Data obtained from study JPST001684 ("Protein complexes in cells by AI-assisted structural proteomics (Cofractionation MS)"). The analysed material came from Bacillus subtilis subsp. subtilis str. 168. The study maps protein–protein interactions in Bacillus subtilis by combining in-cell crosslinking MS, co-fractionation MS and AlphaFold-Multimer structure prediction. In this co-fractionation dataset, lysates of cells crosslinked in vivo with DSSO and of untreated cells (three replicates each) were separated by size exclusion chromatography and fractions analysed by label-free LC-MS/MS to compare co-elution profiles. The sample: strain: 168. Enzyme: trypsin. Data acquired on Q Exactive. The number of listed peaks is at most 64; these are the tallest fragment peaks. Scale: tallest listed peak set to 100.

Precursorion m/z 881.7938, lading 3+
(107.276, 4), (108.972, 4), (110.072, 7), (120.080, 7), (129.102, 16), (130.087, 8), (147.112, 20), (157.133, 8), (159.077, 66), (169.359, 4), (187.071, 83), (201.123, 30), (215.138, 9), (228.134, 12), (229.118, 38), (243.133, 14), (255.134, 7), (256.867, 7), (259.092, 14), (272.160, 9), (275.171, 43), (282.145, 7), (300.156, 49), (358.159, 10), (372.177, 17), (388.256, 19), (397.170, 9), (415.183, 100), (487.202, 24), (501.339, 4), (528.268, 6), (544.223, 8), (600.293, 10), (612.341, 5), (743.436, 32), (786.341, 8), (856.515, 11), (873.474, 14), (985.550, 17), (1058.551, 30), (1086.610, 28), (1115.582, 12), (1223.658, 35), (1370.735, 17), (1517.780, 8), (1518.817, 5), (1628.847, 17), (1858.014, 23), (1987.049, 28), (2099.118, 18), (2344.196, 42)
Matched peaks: 110.072 [imm(H)], 120.080 [imm(F)], 129.102 [y1-H2O], 130.087 [y1-NH3], 147.112 [y1], 159.077 [a2], 187.071 [b2], 201.123 [y2-NH3], 215.138 [internal IE-CO], 228.134 [internal VQ], 229.118 [internal ID], 243.133 [internal IE], 259.092 [internal EE], 272.160 [a3], 275.171 [y3], 282.145 [b3-H2O], 300.156 [b3], 358.159 [internal DIE], 372.177 [internal IEE], 388.256 [y4], 397.170 [b4-H2O], 415.183 [b4], 487.202 [internal DIEE], 501.339 [y5], 528.268 [b5], 612.341 [y12++], 743.436 [y8], 786.341 [b7], 856.515 [y9], 985.550 [y10], 1058.551 [y19++], 1086.610 [y11], 1223.658 [y12], 1370.735 [y13], 1628.847 [y15-NH3], 1858.014 [y17], 1987.049 [y18], 2099.118 [y19-NH3], 2344.196 [y21]
Ranking: {"DAIDIEEIVQFFHTEIGGQLIGAK": "99%"}
Mods: none | Elemental formula: C120H187N29O38 | Monoisotopic mass: 2642.3592 Da | Precursor mass error: +0.1 ppm | Share of listed intensity explained: 91% | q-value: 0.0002 | Residues whose order the peaks leave open: D1-A2, I8-F11, G17-Q19, G22-A23